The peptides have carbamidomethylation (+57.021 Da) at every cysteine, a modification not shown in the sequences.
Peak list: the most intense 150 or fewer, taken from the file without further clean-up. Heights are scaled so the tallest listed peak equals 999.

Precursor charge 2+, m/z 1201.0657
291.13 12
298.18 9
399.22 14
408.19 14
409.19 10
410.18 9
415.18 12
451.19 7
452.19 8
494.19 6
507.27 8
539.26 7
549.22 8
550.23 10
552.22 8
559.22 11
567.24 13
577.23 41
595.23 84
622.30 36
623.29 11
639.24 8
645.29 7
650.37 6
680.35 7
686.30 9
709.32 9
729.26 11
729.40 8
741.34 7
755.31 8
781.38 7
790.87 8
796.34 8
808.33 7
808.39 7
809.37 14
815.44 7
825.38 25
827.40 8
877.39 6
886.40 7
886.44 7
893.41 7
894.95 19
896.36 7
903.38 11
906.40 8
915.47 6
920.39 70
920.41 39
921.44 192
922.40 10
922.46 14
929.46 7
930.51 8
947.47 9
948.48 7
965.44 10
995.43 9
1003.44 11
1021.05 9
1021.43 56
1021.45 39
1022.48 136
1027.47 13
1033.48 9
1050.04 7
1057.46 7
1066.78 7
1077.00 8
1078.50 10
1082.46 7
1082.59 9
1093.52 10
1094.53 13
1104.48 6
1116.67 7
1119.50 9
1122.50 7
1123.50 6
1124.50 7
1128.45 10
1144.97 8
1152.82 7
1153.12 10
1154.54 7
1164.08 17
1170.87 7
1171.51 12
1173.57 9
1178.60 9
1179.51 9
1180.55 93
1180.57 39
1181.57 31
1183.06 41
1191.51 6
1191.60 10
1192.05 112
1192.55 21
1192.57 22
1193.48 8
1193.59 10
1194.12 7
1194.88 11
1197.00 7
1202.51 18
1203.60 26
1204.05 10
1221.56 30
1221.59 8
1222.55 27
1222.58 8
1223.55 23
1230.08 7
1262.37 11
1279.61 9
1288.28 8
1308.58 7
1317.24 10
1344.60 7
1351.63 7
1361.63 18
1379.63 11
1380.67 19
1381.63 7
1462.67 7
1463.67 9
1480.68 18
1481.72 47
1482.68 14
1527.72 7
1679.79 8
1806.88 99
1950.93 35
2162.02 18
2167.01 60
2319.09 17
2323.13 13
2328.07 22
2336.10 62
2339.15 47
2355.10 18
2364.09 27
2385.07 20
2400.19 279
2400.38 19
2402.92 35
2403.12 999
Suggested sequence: SFTDGSPDITTVSATPTTDVM(+15.99)NK, good, 90%
Modified residues: oxidation on M21 | Elemental formula: C100H161N25O41S | Calculated mass: 2400.1003 Da | Matched intensity: 32% | Backbone bonds with an ion: 12 of 22 | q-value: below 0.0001 | Protein match: G-D-S-L family lipolytic protein (D1632_02815, A0A3M7LH98)
Ions assigned: 408.19 y3, 921.44 y8, 1022.48 y9, 1093.52 y10, 1180.55 y11, 1279.61 y12, 1380.67 y13, 1481.72 y14, 1806.88 y17, 1950.93 y19, 1033.48 y20 2+, 2167.01 y21, 595.23 b6, 920.39 b9, 1021.45 b10, 1122.50 b11, 1221.56 b12, 1308.58 b13, 1379.63 b14, 1480.68 b15, 894.95 y17-H2O 2+, 577.23 b6-H2O, 1003.44 b10-H2O, 1104.48 b11-H2O, 1361.63 b14-H2O, 1462.67 b15-H2O, 567.24 a6, 1351.63 a14, 1192.05 p-H2O 2+, 415.18 int. PTTD, 1094.53 y10 iso1, 1123.50 b11 iso1, 1124.50 b11 iso2, 1192.55 p-H2O 2+ iso1, 1463.67 b15-H2O iso1

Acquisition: Sample from Chryseobacterium nematophagum. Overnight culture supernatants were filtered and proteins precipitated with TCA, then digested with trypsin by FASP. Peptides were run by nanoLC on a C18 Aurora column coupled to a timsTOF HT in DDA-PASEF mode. Sample conditions: material: culture supernatant (secreted proteins); time: overnight culture; extract: TCA precipitation. Digestion protease: trypsin. The mass spectrometer used for acquisition was timsTOF HT.